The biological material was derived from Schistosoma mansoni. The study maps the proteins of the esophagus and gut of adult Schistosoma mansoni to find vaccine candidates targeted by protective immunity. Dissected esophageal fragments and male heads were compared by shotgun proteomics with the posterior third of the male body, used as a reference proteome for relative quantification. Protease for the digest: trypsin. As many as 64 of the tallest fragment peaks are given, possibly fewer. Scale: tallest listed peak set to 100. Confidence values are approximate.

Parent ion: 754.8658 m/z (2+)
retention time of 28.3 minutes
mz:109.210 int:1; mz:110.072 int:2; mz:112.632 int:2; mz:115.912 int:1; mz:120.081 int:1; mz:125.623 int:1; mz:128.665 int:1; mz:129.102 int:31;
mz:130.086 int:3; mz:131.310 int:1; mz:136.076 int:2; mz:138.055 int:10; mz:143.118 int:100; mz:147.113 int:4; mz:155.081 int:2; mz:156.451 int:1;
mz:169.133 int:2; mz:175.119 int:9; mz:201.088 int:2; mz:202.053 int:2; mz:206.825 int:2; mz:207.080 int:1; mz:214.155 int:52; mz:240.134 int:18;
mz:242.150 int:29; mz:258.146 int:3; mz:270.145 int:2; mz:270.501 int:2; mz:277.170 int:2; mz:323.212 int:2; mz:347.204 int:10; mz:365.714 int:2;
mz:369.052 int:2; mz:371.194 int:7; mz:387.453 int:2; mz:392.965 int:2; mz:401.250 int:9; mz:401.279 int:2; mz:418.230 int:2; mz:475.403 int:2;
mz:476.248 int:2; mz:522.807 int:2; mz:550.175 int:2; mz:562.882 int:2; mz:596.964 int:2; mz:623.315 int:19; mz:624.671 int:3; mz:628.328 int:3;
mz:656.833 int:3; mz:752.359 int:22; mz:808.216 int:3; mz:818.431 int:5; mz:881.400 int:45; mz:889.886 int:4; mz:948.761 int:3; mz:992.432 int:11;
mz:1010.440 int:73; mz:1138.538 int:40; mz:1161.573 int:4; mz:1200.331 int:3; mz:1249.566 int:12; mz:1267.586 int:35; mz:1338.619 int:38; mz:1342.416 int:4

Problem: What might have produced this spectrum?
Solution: (cam)-LAEKEEEFEATR
Reliability: strong
Other possibilities: none in contention

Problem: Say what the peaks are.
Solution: 175.119 y1 | 347.204 y3 | 476.248 y4 | 623.315 y5 | 752.359 y6 | 881.400 y7 | 1010.440 y8 | 1138.538 y9 | 1267.586 y10 | 1338.619 y11 | 242.150 b2 | 371.194 b3 | 628.328 b5 | 992.432 y8-H2O | 1249.566 y10-H2O | 143.118 a1 | 214.155 a2 | 201.088 AE internal | 240.134 EK-H2O internal | 258.146 EK internal | 120.081 imm. F

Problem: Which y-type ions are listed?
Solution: y1, y3, y4, y5, y6, y7, y8, y9, y10 and y11.